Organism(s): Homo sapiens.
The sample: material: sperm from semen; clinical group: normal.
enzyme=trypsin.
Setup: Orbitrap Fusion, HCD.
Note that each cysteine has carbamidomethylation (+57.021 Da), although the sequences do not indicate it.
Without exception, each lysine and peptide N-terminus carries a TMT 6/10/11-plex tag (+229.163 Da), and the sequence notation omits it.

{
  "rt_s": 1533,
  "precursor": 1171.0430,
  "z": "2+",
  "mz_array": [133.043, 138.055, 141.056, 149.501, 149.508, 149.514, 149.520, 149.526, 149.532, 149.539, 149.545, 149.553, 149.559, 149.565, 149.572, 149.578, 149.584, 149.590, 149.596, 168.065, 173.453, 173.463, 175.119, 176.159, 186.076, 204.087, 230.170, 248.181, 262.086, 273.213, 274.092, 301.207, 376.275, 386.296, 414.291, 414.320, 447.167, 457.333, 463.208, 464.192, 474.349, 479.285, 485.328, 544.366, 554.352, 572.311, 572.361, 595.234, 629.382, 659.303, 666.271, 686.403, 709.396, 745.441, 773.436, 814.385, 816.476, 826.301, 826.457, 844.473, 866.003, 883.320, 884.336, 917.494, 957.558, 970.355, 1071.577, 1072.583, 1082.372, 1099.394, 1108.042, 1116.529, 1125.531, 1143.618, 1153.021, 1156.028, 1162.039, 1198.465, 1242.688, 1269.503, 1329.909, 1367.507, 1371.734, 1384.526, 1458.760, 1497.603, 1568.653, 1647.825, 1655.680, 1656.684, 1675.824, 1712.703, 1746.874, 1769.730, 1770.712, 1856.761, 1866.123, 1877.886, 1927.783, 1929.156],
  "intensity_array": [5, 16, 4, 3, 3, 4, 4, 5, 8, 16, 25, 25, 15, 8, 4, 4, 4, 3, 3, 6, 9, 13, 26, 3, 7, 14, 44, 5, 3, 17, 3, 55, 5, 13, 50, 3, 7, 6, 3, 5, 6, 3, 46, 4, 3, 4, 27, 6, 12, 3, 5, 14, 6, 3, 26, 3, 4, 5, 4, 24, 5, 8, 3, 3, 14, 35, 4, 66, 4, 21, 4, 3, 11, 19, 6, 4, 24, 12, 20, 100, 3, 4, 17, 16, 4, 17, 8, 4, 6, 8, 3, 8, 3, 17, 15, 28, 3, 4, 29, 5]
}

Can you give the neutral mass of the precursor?
M = (m/z − 1.00728) × 2 = 2340.071 Da.

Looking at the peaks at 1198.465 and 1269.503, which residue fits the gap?
A residue mass of 71.037, that of alanine (A), matches the observed gap of 71.038.

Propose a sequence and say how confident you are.
ALASGGSALDAVESGCAMCER
Confidence: 99%

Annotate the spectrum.
- immonium C(cam), 133.043
- y1, 175.119
- tag ion, 230.170
- a1, 273.213
- b1, 301.207
- a2, 386.296
- b2, 414.291
- y3-NH3, 447.167
- a3, 457.333
- y3, 464.192
- b3, 485.328
- a4, 544.366
- b4-H2O, 554.352
- b4, 572.361
- y4, 595.234
- b5, 629.382
- y5, 666.271
- b6, 686.403
- a7, 745.441
- b7, 773.436
- a8, 816.476
- y6, 826.301
- b8-H2O, 826.457
- b8, 844.473
- y7, 883.320
- b9, 957.558
- y8, 970.355
- b10, 1072.583
- y9-NH3, 1082.372
- y9, 1099.394
- b11, 1143.618
- precursor-H2O++, 1162.039
- y10, 1198.465
- b12, 1242.688
- y11, 1269.503
- y12-NH3, 1367.507
- b13, 1371.734
- y12, 1384.526
- b14, 1458.760
- y13, 1497.603
- y14, 1568.653
- a16, 1647.825
- y15, 1655.680
- y15 iso1, 1656.684
- b16, 1675.824
- y16, 1712.703
- y17, 1769.730
- y18, 1856.761
- b18, 1877.886
- y19, 1927.783

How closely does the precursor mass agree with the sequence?
From the calculated m/z, 1171.0428, an error of +0.1 ppm follows.

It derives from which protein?
N(4)-(beta-N-acetylglucosaminyl)-L-asparaginase (AGA, P20933), residues 46 to 66.

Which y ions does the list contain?
y1, y3, y4, y5, y6, y7, y8, y9, y10, y11, y12, y13, y14, y15, y16, y17, y18 and y19.

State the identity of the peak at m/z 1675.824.
Peak m/z 1675.824 -> b16: the first 16 residues (ALASGGSALDAVESGC), charge 1+.